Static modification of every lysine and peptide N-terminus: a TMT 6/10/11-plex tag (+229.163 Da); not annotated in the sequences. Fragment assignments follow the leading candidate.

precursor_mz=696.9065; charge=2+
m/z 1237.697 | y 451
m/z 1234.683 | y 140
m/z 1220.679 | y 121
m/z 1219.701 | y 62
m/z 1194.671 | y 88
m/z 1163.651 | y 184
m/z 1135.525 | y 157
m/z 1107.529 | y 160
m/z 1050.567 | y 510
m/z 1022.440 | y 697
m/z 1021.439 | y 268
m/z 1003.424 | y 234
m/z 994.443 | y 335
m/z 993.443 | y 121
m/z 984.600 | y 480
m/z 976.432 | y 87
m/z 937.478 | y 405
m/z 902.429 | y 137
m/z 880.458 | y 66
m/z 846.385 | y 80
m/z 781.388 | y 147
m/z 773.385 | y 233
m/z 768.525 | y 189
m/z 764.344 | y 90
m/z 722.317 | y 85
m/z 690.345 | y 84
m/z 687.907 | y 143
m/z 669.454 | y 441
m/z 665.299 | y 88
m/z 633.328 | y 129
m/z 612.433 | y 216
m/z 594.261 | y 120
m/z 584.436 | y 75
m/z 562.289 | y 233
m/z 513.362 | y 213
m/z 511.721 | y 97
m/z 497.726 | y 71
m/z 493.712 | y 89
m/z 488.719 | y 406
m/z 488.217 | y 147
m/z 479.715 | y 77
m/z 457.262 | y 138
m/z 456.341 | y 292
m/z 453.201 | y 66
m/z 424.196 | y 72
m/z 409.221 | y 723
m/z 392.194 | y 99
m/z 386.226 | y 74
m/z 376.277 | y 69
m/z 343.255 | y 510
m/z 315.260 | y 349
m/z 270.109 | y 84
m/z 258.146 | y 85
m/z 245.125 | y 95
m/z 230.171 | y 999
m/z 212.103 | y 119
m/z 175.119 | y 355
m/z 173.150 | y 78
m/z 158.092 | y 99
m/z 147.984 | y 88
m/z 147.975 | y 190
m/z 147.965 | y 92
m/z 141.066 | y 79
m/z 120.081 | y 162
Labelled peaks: y1 +R (175.119), y3 +FS (409.221), y7 (781.388), y8 +V (880.458), y9 +G (937.478), y10 +L (1050.567), b1 +L (343.255), b2 +L (456.341), b3 +G (513.362), b4 +V (612.433), b5 +G (669.454), b6 +V (768.525), b8 +TD (984.600), y1-NH3 (158.092), y2-NH3 (245.125), y3-NH3 (392.194), a1 (315.260), a4 (584.436), prec-H2O++ (687.907), int(GVT) (258.146), imm F (120.081), tag ion (230.171)
Best candidate: LLGVGVTDFSR
Probability: 0.99
Molecular formula: C60[13C]4H106N15[15N]O18 | Share of listed intensity explained: 51% | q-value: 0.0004 | Observed mass: 1391.798 Da | Order not shown by the fragments: T7-D8, F9-S10

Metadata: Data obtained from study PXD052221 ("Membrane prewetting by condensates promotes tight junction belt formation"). Sample source (organism): Canis lupus familiaris. Conditions of this sample: strain: MDCK-II. Proteins were proteolysed with trypsin. Source instrument: Orbitrap Fusion Lumos.